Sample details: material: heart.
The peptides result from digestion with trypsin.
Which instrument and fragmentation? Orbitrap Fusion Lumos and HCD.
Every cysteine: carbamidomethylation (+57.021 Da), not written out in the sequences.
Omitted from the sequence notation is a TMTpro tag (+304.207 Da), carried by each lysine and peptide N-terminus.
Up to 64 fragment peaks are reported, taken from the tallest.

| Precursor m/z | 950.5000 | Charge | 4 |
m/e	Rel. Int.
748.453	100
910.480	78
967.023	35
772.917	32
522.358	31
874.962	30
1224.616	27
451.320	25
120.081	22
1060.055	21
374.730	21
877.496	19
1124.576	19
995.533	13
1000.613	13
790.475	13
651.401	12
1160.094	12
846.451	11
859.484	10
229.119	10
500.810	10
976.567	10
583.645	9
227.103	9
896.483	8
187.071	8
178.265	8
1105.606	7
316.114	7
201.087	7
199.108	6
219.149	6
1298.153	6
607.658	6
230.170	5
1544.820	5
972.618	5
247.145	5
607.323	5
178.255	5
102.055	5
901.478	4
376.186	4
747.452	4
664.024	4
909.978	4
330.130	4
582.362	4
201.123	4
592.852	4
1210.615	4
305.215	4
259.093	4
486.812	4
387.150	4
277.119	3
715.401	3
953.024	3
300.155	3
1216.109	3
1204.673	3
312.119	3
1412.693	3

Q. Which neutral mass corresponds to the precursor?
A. (m/z − 1.00728) × 4 = 3797.971 Da.

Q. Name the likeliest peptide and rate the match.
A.
1. RSLEPLPSSGTDFGALGEEAEFVEVEPEAK (confidence 99%)

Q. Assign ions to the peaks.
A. 102.055 is immonium E, 120.081 is immonium F, 187.071 is internal GE, 199.108 is internal EP-CO, 201.087 is internal EA, 201.123 is internal SL, 219.149 is internal FV-CO, 227.103 is internal EP, 229.119 is internal VE, 247.145 is internal FV, 259.093 is internal EE, 277.119 is internal EF, 300.155 is internal LGE, 305.215 is cleaved tag, 312.119 is internal EEA-H2O, 316.114 is internal GEE, 330.130 is internal EEA, 374.730 is y4++, 376.186 is internal EFV, 387.150 is internal GEEA, 451.320 is y1, 500.810 is b6++, 522.358 is y2, 592.852 is b8++, 651.401 is y3, 715.401 is b11++, 748.453 is y4, 772.917 is b12++, 790.475 is b4, 846.451 is b13++, 859.484 is y5-H2O, 874.962 is b14++, 877.496 is y5, 901.478 is b15-H2O++, 910.480 is b15++, 967.023 is b16++, 972.618 is a6, 976.567 is y6, 995.533 is b17++, 1000.613 is b6, 1060.055 is b18++, 1105.606 is y7, 1124.576 is b19++, 1160.094 is b20++, 1204.673 is y8, 1216.109 is b21-NH3++, 1224.616 is b21++, 1298.153 is b22++, 1544.820 is b12

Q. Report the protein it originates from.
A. Sorting and assembly machinery component 50 homolog (Samm50, Q8BGH2), residues 7 to 36.